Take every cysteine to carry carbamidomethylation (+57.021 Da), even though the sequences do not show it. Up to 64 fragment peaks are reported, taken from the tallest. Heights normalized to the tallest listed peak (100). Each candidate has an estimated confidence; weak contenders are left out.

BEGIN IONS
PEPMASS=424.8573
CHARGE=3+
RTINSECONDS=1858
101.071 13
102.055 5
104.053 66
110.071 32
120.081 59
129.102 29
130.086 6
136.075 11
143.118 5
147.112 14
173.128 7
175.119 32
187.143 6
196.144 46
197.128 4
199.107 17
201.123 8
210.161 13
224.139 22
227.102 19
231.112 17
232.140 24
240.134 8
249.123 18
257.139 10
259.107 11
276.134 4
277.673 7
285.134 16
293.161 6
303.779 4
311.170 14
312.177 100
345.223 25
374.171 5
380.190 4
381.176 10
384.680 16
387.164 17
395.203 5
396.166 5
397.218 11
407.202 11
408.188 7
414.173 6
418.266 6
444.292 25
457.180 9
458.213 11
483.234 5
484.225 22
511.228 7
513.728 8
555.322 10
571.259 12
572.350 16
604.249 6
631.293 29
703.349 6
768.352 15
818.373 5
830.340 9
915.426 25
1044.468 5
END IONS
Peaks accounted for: y1 at 175.119; y2 at 312.177; y4 at 484.225; y5 at 631.293; y6 at 768.352; y6^2 at 384.680; y7 at 915.426; y7^2 at 458.213; y8 at 1044.468; y9^2 at 571.259; y9^3 at 381.176; y8-H2O^2 at 513.728; int. PE-CO at 199.107; int. PE at 227.102; int. FH-CO at 257.139; int. FH at 285.134; int. PEF at 374.171; int. EFH-H2O at 396.166; int. EFH at 414.173; int. HFGD at 457.180; int. PEFH at 511.228; immonium E at 102.055; immonium M at 104.053; immonium H at 110.071; immonium F at 120.081
ID: MPEFHFGDHR 0.99
Elemental formula: C57H77N17O15S
Monoisotopic mass: 1271.5506 Da
Bond coverage: 8 of 9
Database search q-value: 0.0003

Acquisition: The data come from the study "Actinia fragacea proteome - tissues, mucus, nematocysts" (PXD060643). The sample originates from Actinia fragacea. The sample: extract: SDT buffer protein extract, trypsin digest. The peptides come from proteins digested with trypsin. For these measurements the instrument was Q Exactive HF and fragmentation was done by HCD.